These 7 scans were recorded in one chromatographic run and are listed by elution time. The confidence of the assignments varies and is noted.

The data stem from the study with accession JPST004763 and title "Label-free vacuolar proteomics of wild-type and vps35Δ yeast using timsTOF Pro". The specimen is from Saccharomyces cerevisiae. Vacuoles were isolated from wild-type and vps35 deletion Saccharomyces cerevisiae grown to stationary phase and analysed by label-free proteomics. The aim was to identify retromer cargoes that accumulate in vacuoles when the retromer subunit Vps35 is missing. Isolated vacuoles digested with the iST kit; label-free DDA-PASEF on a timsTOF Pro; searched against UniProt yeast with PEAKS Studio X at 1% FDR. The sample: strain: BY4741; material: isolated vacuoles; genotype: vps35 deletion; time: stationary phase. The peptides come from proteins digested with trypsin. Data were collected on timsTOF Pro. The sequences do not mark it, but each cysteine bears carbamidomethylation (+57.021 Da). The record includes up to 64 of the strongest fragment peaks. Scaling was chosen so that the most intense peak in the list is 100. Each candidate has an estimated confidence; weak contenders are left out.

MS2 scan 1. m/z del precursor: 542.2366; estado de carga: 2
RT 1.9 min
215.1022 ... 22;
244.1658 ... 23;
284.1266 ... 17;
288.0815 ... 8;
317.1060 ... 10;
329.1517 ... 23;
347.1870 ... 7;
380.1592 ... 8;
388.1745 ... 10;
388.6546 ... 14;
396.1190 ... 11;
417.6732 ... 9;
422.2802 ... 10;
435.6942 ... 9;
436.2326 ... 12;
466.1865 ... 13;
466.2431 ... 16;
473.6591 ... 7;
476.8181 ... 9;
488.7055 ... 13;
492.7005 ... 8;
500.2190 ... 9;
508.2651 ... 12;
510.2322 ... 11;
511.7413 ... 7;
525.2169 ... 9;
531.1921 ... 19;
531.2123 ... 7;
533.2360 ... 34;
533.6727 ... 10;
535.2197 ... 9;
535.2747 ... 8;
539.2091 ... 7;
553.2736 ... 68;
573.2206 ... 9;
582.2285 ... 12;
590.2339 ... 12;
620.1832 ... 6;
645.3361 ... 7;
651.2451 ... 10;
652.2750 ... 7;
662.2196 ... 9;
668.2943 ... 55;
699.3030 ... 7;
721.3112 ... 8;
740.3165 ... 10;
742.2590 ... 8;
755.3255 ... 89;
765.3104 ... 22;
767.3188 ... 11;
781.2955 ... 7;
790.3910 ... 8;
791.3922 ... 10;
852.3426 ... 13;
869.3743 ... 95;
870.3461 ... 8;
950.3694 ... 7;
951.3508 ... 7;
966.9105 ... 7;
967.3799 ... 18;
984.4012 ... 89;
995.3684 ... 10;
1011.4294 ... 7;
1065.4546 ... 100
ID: VDNSDSQYR (0.99)
Peak assignments:
215.1022 ... 22 <b_2+>;
244.1658 ... 23 <unknown>;
284.1266 ... 17 <unknown>;
288.0815 ... 8 <unknown>;
317.1060 ... 10 <unknown>;
329.1517 ... 23 <b_3+>;
347.1870 ... 7 <unknown>;
380.1592 ... 8 <unknown>;
388.1745 ... 10 <unknown>;
388.6546 ... 14 <unknown>;
396.1190 ... 11 <unknown>;
417.6732 ... 9 <unknown>;
422.2802 ... 10 <unknown>;
435.6942 ... 9 <unknown>;
436.2326 ... 12 <unknown>;
466.1865 ... 13 <unknown>;
466.2431 ... 16 <y_3+>;
473.6591 ... 7 <unknown>;
476.8181 ... 9 <unknown>;
488.7055 ... 13 <unknown>;
492.7005 ... 8 <y_8++>;
500.2190 ... 9 <unknown>;
508.2651 ... 12 <unknown>;
510.2322 ... 11 <unknown>;
511.7413 ... 7 <unknown>;
525.2169 ... 9 <unknown>;
531.1921 ... 19 <unknown>;
531.2123 ... 7 <b_5+>;
533.2360 ... 34 <parent-H2O++>;
533.6727 ... 10 <unknown>;
535.2197 ... 9 <unknown>;
535.2747 ... 8 <unknown>;
539.2091 ... 7 <unknown>;
553.2736 ... 68 <y_4+>;
573.2206 ... 9 <unknown>;
582.2285 ... 12 <unknown>;
590.2339 ... 12 <unknown>;
620.1832 ... 6 <unknown>;
645.3361 ... 7 <unknown>;
651.2451 ... 10 <unknown>;
652.2750 ... 7 <unknown>;
662.2196 ... 9 <unknown>;
668.2943 ... 55 <y_5+>;
699.3030 ... 7 <unknown>;
721.3112 ... 8 <unknown>;
740.3165 ... 10 <unknown>;
742.2590 ... 8 <unknown>;
755.3255 ... 89 <y_6+>;
765.3104 ... 22 <unknown>;
767.3188 ... 11 <unknown>;
781.2955 ... 7 <unknown>;
790.3910 ... 8 <unknown>;
791.3922 ... 10 <unknown>;
852.3426 ... 13 <y_7-NH3+>;
869.3743 ... 95 <y_7+>;
870.3461 ... 8 <unknown>;
950.3694 ... 7 <unknown>;
951.3508 ... 7 <unknown>;
966.9105 ... 7 <unknown>;
967.3799 ... 18 <y_8-NH3+>;
984.4012 ... 89 <y_8+>;
995.3684 ... 10 <unknown>;
1011.4294 ... 7 <unknown>;
1065.4546 ... 100 <unknown>

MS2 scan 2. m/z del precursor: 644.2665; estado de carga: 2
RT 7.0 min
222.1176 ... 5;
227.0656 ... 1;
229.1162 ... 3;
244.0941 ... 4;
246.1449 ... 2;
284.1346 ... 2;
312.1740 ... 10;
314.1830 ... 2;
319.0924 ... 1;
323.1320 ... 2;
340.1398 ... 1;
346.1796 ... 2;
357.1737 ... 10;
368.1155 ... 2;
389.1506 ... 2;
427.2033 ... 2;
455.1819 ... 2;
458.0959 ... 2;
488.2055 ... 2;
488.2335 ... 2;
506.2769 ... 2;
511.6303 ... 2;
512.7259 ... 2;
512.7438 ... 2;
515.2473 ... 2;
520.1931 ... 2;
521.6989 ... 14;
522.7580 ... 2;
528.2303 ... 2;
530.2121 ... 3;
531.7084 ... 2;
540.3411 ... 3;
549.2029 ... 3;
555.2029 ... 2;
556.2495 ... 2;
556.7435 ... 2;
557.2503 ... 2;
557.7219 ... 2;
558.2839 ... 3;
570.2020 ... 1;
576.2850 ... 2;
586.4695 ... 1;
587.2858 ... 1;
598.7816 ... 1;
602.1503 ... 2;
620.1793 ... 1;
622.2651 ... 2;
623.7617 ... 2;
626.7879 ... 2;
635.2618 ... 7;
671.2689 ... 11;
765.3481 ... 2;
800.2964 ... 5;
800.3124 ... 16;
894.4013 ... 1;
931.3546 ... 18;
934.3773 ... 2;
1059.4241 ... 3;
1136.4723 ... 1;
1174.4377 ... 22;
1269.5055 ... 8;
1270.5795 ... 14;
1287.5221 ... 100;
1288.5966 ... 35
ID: IDQMEDEDHR (0.99)
Peak assignments:
222.1176 ... 5 <unknown>;
227.0656 ... 1 <unknown>;
229.1162 ... 3 <b_2+>;
244.0941 ... 4 <unknown>;
246.1449 ... 2 <unknown>;
284.1346 ... 2 <unknown>;
312.1740 ... 10 <y_2+>;
314.1830 ... 2 <unknown>;
319.0924 ... 1 <unknown>;
323.1320 ... 2 <unknown>;
340.1398 ... 1 <unknown>;
346.1796 ... 2 <unknown>;
357.1737 ... 10 <b_3+>;
368.1155 ... 2 <unknown>;
389.1506 ... 2 <unknown>;
427.2033 ... 2 <y_3+>;
455.1819 ... 2 <unknown>;
458.0959 ... 2 <unknown>;
488.2055 ... 2 <unknown>;
488.2335 ... 2 <unknown>;
506.2769 ... 2 <unknown>;
511.6303 ... 2 <unknown>;
512.7259 ... 2 <unknown>;
512.7438 ... 2 <unknown>;
515.2473 ... 2 <unknown>;
520.1931 ... 2 <unknown>;
521.6989 ... 14 <y_8-NH3++>;
522.7580 ... 2 <unknown>;
528.2303 ... 2 <unknown>;
530.2121 ... 3 <y_8++>;
531.7084 ... 2 <unknown>;
540.3411 ... 3 <unknown>;
549.2029 ... 3 <unknown>;
555.2029 ... 2 <unknown>;
556.2495 ... 2 <y_4+>;
556.7435 ... 2 <unknown>;
557.2503 ... 2 <unknown>;
557.7219 ... 2 <unknown>;
558.2839 ... 3 <unknown>;
570.2020 ... 1 <unknown>;
576.2850 ... 2 <unknown>;
586.4695 ... 1 <unknown>;
587.2858 ... 1 <unknown>;
598.7816 ... 1 <unknown>;
602.1503 ... 2 <unknown>;
620.1793 ... 1 <unknown>;
622.2651 ... 2 <unknown>;
623.7617 ... 2 <unknown>;
626.7879 ... 2 <unknown>;
635.2618 ... 7 <parent-H2O++>;
671.2689 ... 11 <y_5+>;
765.3481 ... 2 <unknown>;
800.2964 ... 5 <unknown>;
800.3124 ... 16 <y_6+>;
894.4013 ... 1 <unknown>;
931.3546 ... 18 <y_7+>;
934.3773 ... 2 <unknown>;
1059.4241 ... 3 <y_8+>;
1136.4723 ... 1 <unknown>;
1174.4377 ... 22 <y_9+>;
1269.5055 ... 8 <unknown>;
1270.5795 ... 14 <unknown>;
1287.5221 ... 100 <parent+>;
1288.5966 ... 35 <unknown>

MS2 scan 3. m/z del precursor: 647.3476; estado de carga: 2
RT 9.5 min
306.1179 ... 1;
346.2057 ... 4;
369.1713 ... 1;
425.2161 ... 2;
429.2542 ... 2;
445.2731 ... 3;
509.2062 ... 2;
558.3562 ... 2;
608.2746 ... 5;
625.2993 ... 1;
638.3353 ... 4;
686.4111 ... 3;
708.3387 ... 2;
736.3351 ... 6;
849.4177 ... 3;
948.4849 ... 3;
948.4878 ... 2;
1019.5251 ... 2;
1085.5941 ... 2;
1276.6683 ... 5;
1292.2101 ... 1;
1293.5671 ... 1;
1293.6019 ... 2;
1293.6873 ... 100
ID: HADANVQLVAQK (0.99)
Peak assignments:
306.1179 ... 1 <b_3-H2O+>;
346.2057 ... 4 <y_3+>;
369.1713 ... 1 <unknown>;
425.2161 ... 2 <b_8++>;
429.2542 ... 2 <unknown>;
445.2731 ... 3 <y_4+>;
509.2062 ... 2 <b_5+>;
558.3562 ... 2 <y_5+>;
608.2746 ... 5 <b_6+>;
625.2993 ... 1 <unknown>;
638.3353 ... 4 <parent-H2O++>;
686.4111 ... 3 <y_6+>;
708.3387 ... 2 <a_7+>;
736.3351 ... 6 <b_7+>;
849.4177 ... 3 <b_8+>;
948.4849 ... 3 <unknown>;
948.4878 ... 2 <b_9+>;
1019.5251 ... 2 <b_10+>;
1085.5941 ... 2 <y_10+>;
1276.6683 ... 5 <unknown>;
1292.2101 ... 1 <unknown>;
1293.5671 ... 1 <unknown>;
1293.6019 ... 2 <unknown>;
1293.6873 ... 100 <parent+>

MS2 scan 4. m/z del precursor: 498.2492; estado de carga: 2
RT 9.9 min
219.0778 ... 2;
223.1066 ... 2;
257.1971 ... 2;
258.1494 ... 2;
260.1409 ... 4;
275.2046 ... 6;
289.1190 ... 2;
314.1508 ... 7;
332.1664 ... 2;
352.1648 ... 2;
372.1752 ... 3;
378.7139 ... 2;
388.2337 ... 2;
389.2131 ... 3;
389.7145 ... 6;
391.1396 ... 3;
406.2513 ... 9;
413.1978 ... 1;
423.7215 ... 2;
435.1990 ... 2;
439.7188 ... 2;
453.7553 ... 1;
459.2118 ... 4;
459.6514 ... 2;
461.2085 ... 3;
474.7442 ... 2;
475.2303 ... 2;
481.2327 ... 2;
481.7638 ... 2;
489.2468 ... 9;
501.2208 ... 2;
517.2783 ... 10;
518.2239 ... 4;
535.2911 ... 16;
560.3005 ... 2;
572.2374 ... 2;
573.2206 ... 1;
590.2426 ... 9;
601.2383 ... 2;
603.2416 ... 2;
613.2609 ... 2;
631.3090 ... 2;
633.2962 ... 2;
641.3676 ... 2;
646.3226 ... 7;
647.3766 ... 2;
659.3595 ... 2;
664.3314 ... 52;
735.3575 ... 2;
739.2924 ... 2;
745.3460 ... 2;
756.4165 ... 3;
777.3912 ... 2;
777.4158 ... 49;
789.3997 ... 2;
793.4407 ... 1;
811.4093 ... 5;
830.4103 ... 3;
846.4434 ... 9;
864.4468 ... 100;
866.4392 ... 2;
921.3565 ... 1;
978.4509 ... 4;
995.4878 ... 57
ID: MSLEEMKK (0.99)
Peak assignments:
219.0778 ... 2 <b_2+>;
223.1066 ... 2 <unknown>;
257.1971 ... 2 <y_2-H2O+>;
258.1494 ... 2 <unknown>;
260.1409 ... 4 <internal MK>;
275.2046 ... 6 <y_2+>;
289.1190 ... 2 <unknown>;
314.1508 ... 7 <b_3-H2O+>;
332.1664 ... 2 <b_3+>;
352.1648 ... 2 <unknown>;
372.1752 ... 3 <internal LEE>;
378.7139 ... 2 <unknown>;
388.2337 ... 2 <y_3-H2O+>;
389.2131 ... 3 <y_6++>;
389.7145 ... 6 <unknown>;
391.1396 ... 3 <unknown>;
406.2513 ... 9 <y_3+>;
413.1978 ... 1 <unknown>;
423.7215 ... 2 <y_7-H2O++>;
435.1990 ... 2 <unknown>;
439.7188 ... 2 <unknown>;
453.7553 ... 1 <unknown>;
459.2118 ... 4 <unknown>;
459.6514 ... 2 <unknown>;
461.2085 ... 3 <b_4+>;
474.7442 ... 2 <unknown>;
475.2303 ... 2 <unknown>;
481.2327 ... 2 <unknown>;
481.7638 ... 2 <unknown>;
489.2468 ... 9 <parent-H2O++>;
501.2208 ... 2 <unknown>;
517.2783 ... 10 <y_4-H2O+>;
518.2239 ... 4 <internal EEMK>;
535.2911 ... 16 <y_4+>;
560.3005 ... 2 <unknown>;
572.2374 ... 2 <b_5-H2O+>;
573.2206 ... 1 <unknown>;
590.2426 ... 9 <b_5+>;
601.2383 ... 2 <unknown>;
603.2416 ... 2 <unknown>;
613.2609 ... 2 <unknown>;
631.3090 ... 2 <unknown>;
633.2962 ... 2 <unknown>;
641.3676 ... 2 <unknown>;
646.3226 ... 7 <y_5-H2O+>;
647.3766 ... 2 <unknown>;
659.3595 ... 2 <unknown>;
664.3314 ... 52 <y_5+>;
735.3575 ... 2 <unknown>;
739.2924 ... 2 <unknown>;
745.3460 ... 2 <unknown>;
756.4165 ... 3 <unknown>;
777.3912 ... 2 <unknown>;
777.4158 ... 49 <y_6+>;
789.3997 ... 2 <unknown>;
793.4407 ... 1 <unknown>;
811.4093 ... 5 <unknown>;
830.4103 ... 3 <unknown>;
846.4434 ... 9 <y_7-H2O+>;
864.4468 ... 100 <y_7+>;
866.4392 ... 2 <unknown>;
921.3565 ... 1 <unknown>;
978.4509 ... 4 <unknown>;
995.4878 ... 57 <parent+>

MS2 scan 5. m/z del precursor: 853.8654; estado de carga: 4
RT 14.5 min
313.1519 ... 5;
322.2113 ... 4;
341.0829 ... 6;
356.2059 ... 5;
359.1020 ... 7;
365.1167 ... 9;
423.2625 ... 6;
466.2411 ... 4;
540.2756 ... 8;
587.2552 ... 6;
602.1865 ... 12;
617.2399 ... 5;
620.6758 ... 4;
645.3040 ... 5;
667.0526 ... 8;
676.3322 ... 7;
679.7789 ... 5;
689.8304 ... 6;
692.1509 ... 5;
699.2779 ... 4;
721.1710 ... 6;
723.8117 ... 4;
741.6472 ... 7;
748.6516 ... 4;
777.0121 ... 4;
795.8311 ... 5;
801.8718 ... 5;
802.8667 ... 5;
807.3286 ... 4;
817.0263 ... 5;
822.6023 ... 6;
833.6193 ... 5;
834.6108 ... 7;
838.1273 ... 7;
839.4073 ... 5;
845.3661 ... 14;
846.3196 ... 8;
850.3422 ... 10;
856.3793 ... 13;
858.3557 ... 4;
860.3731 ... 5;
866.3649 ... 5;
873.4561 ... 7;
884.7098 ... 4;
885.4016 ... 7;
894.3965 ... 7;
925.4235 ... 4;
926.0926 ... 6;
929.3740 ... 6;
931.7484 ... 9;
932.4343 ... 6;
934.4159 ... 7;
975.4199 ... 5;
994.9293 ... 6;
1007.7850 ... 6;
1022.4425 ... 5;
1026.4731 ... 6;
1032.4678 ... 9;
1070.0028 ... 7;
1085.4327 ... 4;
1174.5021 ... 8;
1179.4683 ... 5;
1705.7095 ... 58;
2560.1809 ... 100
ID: ESCNEIDVHPPGKDDLCCIM(+15.99)YTSGSTGEPK (0.60)
Peak assignments:
313.1519 ... 5 <unknown>;
322.2113 ... 4 <unknown>;
341.0829 ... 6 <unknown>;
356.2059 ... 5 <unknown>;
359.1020 ... 7 <b_3-H2O+>;
365.1167 ... 9 <unknown>;
423.2625 ... 6 <unknown>;
466.2411 ... 4 <unknown>;
540.2756 ... 8 <unknown>;
587.2552 ... 6 <y_11++>;
602.1865 ... 12 <b_5-H2O+>;
617.2399 ... 5 <unknown>;
620.6758 ... 4 <unknown>;
645.3040 ... 5 <unknown>;
667.0526 ... 8 <unknown>;
676.3322 ... 7 <unknown>;
679.7789 ... 5 <unknown>;
689.8304 ... 6 <unknown>;
692.1509 ... 5 <unknown>;
699.2779 ... 4 <unknown>;
721.1710 ... 6 <unknown>;
723.8117 ... 4 <y_13++>;
741.6472 ... 7 <unknown>;
748.6516 ... 4 <unknown>;
777.0121 ... 4 <y_21+++>;
795.8311 ... 5 <unknown>;
801.8718 ... 5 <unknown>;
802.8667 ... 5 <unknown>;
807.3286 ... 4 <unknown>;
817.0263 ... 5 <unknown>;
822.6023 ... 6 <unknown>;
833.6193 ... 5 <unknown>;
834.6108 ... 7 <unknown>;
838.1273 ... 7 <unknown>;
839.4073 ... 5 <unknown>;
845.3661 ... 14 <unknown>;
846.3196 ... 8 <unknown>;
850.3422 ... 10 <unknown>;
856.3793 ... 13 <unknown>;
858.3557 ... 4 <unknown>;
860.3731 ... 5 <y_15++>;
866.3649 ... 5 <unknown>;
873.4561 ... 7 <unknown>;
884.7098 ... 4 <unknown>;
885.4016 ... 7 <unknown>;
894.3965 ... 7 <unknown>;
925.4235 ... 4 <unknown>;
926.0926 ... 6 <unknown>;
929.3740 ... 6 <b_8-H2O+>;
931.7484 ... 9 <y_25+++>;
932.4343 ... 6 <unknown>;
934.4159 ... 7 <unknown>;
975.4199 ... 5 <unknown>;
994.9293 ... 6 <unknown>;
1007.7850 ... 6 <unknown>;
1022.4425 ... 5 <unknown>;
1026.4731 ... 6 <y_10+>;
1032.4678 ... 9 <unknown>;
1070.0028 ... 7 <unknown>;
1085.4327 ... 4 <unknown>;
1174.5021 ... 8 <unknown>;
1179.4683 ... 5 <unknown>;
1705.7095 ... 58 <unknown>;
2560.1809 ... 100 <unknown>

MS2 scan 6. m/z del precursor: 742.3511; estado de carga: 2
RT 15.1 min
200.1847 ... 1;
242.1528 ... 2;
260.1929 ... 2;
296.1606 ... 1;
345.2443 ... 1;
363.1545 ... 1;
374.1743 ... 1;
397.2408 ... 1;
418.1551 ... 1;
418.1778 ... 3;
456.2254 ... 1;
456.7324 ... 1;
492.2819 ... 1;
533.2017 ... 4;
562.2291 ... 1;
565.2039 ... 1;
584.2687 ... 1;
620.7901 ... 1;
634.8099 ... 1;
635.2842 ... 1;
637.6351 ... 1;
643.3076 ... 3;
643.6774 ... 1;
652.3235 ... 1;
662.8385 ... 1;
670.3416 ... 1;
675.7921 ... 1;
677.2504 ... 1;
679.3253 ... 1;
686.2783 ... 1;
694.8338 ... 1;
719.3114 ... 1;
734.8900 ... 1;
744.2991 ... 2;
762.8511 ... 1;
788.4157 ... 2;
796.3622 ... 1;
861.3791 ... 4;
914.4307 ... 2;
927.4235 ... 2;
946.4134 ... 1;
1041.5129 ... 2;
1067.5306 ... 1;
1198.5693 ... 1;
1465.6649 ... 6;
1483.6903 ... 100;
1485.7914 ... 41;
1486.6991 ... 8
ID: CKEDGSLAMMTLK (0.90)
Peak assignments:
200.1847 ... 1 <unknown>;
242.1528 ... 2 <unknown>;
260.1929 ... 2 <y_2+>;
296.1606 ... 1 <unknown>;
345.2443 ... 1 <unknown>;
363.1545 ... 1 <unknown>;
374.1743 ... 1 <unknown>;
397.2408 ... 1 <unknown>;
418.1551 ... 1 <unknown>;
418.1778 ... 3 <b_3+>;
456.2254 ... 1 <unknown>;
456.7324 ... 1 <unknown>;
492.2819 ... 1 <y_4+>;
533.2017 ... 4 <b_4+>;
562.2291 ... 1 <b_10++>;
565.2039 ... 1 <unknown>;
584.2687 ... 1 <unknown>;
620.7901 ... 1 <unknown>;
634.8099 ... 1 <unknown>;
635.2842 ... 1 <unknown>;
637.6351 ... 1 <unknown>;
643.3076 ... 3 <unknown>;
643.6774 ... 1 <unknown>;
652.3235 ... 1 <unknown>;
662.8385 ... 1 <unknown>;
670.3416 ... 1 <unknown>;
675.7921 ... 1 <unknown>;
677.2504 ... 1 <b_6+>;
679.3253 ... 1 <unknown>;
686.2783 ... 1 <unknown>;
694.8338 ... 1 <unknown>;
719.3114 ... 1 <unknown>;
734.8900 ... 1 <unknown>;
744.2991 ... 2 <unknown>;
762.8511 ... 1 <unknown>;
788.4157 ... 2 <unknown>;
796.3622 ... 1 <unknown>;
861.3791 ... 4 <b_8+>;
914.4307 ... 2 <unknown>;
927.4235 ... 2 <unknown>;
946.4134 ... 1 <unknown>;
1041.5129 ... 2 <unknown>;
1067.5306 ... 1 <unknown>;
1198.5693 ... 1 <unknown>;
1465.6649 ... 6 <unknown>;
1483.6903 ... 100 <parent+>;
1485.7914 ... 41 <unknown>;
1486.6991 ... 8 <unknown>

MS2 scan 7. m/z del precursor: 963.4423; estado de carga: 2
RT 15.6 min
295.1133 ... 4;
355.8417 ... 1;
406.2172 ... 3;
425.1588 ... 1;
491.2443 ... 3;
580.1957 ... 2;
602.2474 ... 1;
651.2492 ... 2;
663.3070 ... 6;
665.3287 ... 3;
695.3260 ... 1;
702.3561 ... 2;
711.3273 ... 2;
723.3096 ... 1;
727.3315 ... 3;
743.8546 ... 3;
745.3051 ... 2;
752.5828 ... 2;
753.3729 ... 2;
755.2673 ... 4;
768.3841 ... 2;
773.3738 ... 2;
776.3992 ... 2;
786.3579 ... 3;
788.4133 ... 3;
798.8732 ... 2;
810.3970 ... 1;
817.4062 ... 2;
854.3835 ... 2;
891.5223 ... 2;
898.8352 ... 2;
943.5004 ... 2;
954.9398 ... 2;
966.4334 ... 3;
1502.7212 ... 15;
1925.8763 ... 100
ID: MYEPETYHVIQEMQK (0.90)
Peak assignments:
295.1133 ... 4 <b_2+>;
355.8417 ... 1 <unknown>;
406.2172 ... 3 <y_3+>;
425.1588 ... 1 <unknown>;
491.2443 ... 3 <unknown>;
580.1957 ... 2 <unknown>;
602.2474 ... 1 <unknown>;
651.2492 ... 2 <unknown>;
663.3070 ... 6 <y_5+>;
665.3287 ... 3 <unknown>;
695.3260 ... 1 <unknown>;
702.3561 ... 2 <unknown>;
711.3273 ... 2 <unknown>;
723.3096 ... 1 <unknown>;
727.3315 ... 3 <unknown>;
743.8546 ... 3 <unknown>;
745.3051 ... 2 <unknown>;
752.5828 ... 2 <unknown>;
753.3729 ... 2 <unknown>;
755.2673 ... 4 <unknown>;
768.3841 ... 2 <unknown>;
773.3738 ... 2 <unknown>;
776.3992 ... 2 <y_6+>;
786.3579 ... 3 <unknown>;
788.4133 ... 3 <unknown>;
798.8732 ... 2 <unknown>;
810.3970 ... 1 <unknown>;
817.4062 ... 2 <unknown>;
854.3835 ... 2 <unknown>;
891.5223 ... 2 <unknown>;
898.8352 ... 2 <unknown>;
943.5004 ... 2 <unknown>;
954.9398 ... 2 <parent-NH3++>;
966.4334 ... 3 <unknown>;
1502.7212 ... 15 <y_12+>;
1925.8763 ... 100 <parent+>